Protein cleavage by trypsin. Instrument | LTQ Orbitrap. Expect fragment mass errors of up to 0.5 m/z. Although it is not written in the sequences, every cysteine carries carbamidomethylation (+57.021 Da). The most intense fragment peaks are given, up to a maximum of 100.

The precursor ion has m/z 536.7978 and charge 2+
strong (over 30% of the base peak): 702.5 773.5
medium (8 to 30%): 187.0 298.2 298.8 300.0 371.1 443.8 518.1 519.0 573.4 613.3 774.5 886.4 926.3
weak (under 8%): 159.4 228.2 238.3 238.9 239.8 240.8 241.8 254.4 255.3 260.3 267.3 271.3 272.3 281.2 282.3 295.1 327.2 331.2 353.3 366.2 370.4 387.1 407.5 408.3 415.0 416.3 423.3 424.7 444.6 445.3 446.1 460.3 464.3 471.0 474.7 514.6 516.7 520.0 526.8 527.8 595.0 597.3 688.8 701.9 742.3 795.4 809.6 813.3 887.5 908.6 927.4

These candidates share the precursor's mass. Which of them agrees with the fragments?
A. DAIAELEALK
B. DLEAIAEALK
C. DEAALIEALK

Candidate A. Matched b and y ions by option: 16 for A, 7 for B and 10 for C.

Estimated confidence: almost certain
Marked peaks: 331.2: y3 +ALK, 460.3: y4 +E, 573.4: y5 +L, 702.5: y6 +E, 773.5: y7 +A, 886.4: y8 +I, 443.8: y8++, 187.0: b2 +DA, 300.0: b3 +I, 371.1: b4 +A, 613.3: b6 +EL, 742.3: b7 +E, 813.3: b8 +A, 926.3: b9 +L, 527.8: precursor-H2O++, 774.5: y7 isotope, 887.5: y8 isotope, 927.4: b9 isotope